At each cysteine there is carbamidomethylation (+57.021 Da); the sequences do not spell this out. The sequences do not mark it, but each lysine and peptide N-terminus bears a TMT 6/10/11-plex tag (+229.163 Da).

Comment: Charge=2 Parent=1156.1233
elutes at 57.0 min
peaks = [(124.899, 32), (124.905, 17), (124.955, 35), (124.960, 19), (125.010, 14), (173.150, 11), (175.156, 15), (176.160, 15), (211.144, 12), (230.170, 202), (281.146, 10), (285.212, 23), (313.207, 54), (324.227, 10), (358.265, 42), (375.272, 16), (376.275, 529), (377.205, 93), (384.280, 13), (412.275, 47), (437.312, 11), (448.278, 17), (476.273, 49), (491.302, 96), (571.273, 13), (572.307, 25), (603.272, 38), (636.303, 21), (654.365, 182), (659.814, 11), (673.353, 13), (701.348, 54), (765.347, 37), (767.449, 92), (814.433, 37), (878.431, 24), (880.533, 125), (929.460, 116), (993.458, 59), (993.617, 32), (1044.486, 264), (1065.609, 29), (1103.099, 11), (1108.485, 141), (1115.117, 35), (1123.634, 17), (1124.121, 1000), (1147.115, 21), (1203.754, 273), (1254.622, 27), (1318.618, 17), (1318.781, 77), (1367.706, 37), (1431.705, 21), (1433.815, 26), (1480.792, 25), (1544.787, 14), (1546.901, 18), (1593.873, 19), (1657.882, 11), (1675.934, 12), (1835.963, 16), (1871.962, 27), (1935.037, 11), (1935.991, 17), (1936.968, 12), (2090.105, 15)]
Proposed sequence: M(ox)VCELDDPLILIYDK (secure)
Modified residues: oxidation on M1; Precursor mass error: +2.7 ppm; Explained intensity: 89%; Cleavages seen: 13 of 14; Source protein: Chaperonin GroEL (groL, A0A6P1ZMB9); Residues whose order the peaks leave open: P8-L9
Assigned peaks:
376.28  y1
491.30  y2
654.37  y3
767.45  y4
880.53  y5
993.62  y6
1203.75  y8
1318.78  y9
1433.82  y10
1546.90  y11
1675.93  y12
1835.96  y13
1935.04  y14
377.21  b1
476.27  b2
636.30  b3
765.35  b4
878.43  b5
993.46  b6
1108.49  b7
1318.62  b9
1431.71  b10
1544.79  b11
1657.88  b12
358.27  y1-H2O
412.28  b2-CH4SO
572.31  b3-CH4SO
701.35  b4-CH4SO
814.43  b5-CH4SO
929.46  b6-CH4SO
1044.49  b7-CH4SO
1254.62  b9-CH4SO
1367.71  b10-CH4SO
1480.79  b11-CH4SO
1593.87  b12-CH4SO
1871.96  b14-CH4SO
448.28  a2
1124.12  p-CH4SO(2+)
1147.12  p-H2O(2+)
211.14  int PL
324.23  int PLI
437.31  int PLIL
230.17  cleaved tag

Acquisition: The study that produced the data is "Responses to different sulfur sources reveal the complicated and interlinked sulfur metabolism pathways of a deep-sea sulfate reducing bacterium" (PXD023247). Organism of origin: Oceanidesulfovibrio marinus. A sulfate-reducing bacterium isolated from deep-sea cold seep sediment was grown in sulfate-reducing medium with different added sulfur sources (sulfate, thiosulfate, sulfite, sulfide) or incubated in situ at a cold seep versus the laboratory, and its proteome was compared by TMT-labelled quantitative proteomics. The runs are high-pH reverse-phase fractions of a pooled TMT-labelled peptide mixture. The sample: run type: fraction series; strain: CS1; material: cells. Digestion protease: trypsin. Fragmentation: HCD; instrument: Q Exactive Plus.